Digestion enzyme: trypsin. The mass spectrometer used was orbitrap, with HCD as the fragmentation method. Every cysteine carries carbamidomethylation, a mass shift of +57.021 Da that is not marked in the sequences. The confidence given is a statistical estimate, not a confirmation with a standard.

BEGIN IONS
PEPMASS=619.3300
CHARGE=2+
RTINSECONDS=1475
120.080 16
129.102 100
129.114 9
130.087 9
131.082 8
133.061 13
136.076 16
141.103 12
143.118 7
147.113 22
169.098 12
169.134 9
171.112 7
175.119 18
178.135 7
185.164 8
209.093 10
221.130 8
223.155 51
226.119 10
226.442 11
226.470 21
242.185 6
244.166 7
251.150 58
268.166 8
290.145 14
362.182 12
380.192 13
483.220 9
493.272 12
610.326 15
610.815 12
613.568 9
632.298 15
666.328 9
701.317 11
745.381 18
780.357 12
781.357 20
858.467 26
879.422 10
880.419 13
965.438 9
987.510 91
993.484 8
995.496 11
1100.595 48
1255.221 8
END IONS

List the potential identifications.
HLELIEEAQR (prob. 99%)

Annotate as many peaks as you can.
y8 987.510
b2 251.150
a2 223.155
y9 1100.595
y7 858.467
y1 175.119
y6 745.381
y5 632.298
precursor-H2O 2+ 610.326
b3 380.192
b3-H2O 362.182
precursor-NH3 2+ 610.815
b4 493.272
immonium R 129.114

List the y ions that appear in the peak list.
y1, y5, y6, y7, y8 and y9.

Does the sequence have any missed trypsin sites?
It has none.